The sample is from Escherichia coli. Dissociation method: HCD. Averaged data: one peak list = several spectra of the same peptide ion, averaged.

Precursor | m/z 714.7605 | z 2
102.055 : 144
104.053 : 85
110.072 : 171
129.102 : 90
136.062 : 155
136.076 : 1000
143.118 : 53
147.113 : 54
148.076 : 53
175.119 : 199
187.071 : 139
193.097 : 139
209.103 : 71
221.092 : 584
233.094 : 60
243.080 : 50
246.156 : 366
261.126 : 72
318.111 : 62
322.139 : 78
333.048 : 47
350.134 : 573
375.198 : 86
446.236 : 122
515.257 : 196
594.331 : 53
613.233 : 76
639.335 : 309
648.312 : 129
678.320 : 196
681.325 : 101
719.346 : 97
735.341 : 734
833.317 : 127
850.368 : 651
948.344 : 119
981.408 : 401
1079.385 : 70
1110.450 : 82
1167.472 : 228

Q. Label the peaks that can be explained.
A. 175.119 (y1), 246.156 (y2), 375.198 (y3), 446.236 (y4), 613.233 (y5), 833.317 (y7), 948.344 (y8), 1079.385 (y9), 221.092 (b2), 350.134 (b3), 515.257 (y5-H3PO4), 678.320 (y6-H3PO4), 735.341 (y7-H3PO4), 850.368 (y8-H3PO4), 981.408 (y9-H3PO4), 1110.450 (y10-H3PO4), 1167.472 (y11-H3PO4), 193.097 (a2), 322.139 (a3), 187.071 (internal GE), 318.111 (internal GEM), 102.055 (imm E), 104.053 (imm M), 136.076 (imm Y)

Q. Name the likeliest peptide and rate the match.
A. YGEMDGYS(+79.97)AEAR [secure, 99%]

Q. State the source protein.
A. Probable ATP-binding protein YbiT (ybiT, P0A9U3), residues 123 to 134.

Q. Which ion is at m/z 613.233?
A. m/z 613.233 is identified as y5, representing the last 5 residues (SAEAR), charge 1+.